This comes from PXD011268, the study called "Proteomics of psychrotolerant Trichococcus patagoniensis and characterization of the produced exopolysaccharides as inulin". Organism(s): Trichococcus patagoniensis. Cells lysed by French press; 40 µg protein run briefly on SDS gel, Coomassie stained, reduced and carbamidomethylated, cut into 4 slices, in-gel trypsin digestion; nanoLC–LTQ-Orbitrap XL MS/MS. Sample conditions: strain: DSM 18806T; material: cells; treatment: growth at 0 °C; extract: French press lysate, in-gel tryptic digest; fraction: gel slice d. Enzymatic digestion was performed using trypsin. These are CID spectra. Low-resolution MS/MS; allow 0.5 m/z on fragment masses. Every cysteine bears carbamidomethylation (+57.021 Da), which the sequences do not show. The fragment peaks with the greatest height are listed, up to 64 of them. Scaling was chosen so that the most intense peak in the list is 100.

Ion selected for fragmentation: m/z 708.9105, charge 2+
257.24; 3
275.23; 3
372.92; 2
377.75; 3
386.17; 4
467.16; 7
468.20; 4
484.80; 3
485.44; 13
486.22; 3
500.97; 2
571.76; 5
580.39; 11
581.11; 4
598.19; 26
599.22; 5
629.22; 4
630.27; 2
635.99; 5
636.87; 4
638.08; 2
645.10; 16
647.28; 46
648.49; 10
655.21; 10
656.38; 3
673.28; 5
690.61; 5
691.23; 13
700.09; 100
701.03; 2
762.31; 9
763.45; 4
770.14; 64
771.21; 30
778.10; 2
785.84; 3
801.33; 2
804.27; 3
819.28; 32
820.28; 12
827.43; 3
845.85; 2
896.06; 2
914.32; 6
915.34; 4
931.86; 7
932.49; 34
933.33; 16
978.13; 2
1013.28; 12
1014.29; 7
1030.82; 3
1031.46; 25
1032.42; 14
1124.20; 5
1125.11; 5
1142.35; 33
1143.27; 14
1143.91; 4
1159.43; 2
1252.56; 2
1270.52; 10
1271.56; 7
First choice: SGIKVLGN(deam)GSVEKK
Confidence in the match: very high, 99%
Modifications: deamidation on N8
Formula: C61H109N17O21
Precursor error: +5.7 ppm
Bonds covered: 10 of 13
Protein: Large ribosomal subunit protein uL15 (rplO, A0A2T5IP64)
Position in protein: 107-120
Protein's organism: Trichococcus patagoniensis
Observed mass: 1415.806 Da
Residues whose order the peaks leave open: S1-I3, S10-V11
Peak labels:
275.23  y2
467.16  b5-H2O
580.39  y11²⁺ or b6-H2O
581.11  b6-NH3
598.19  b6
599.22  b6 13C
629.22  y6-H2O
647.28  y6
655.21  b7
656.38  b7 13C
700.09  precursor-H2O²⁺
762.31  y7
763.45  y7 13C
770.14  b8
771.21  b8 13C
801.33  y8-H2O
819.28  y8
820.28  y8 13C
827.43  b9
932.49  y9
933.33  y9 13C
1013.28  b11
1014.29  b11 13C
1031.46  y10
1032.42  y10 13C
1142.35  b12
1143.27  b12 13C
1159.43  y11
1252.56  b13-H2O
1270.52  b13
1271.56  b13 13C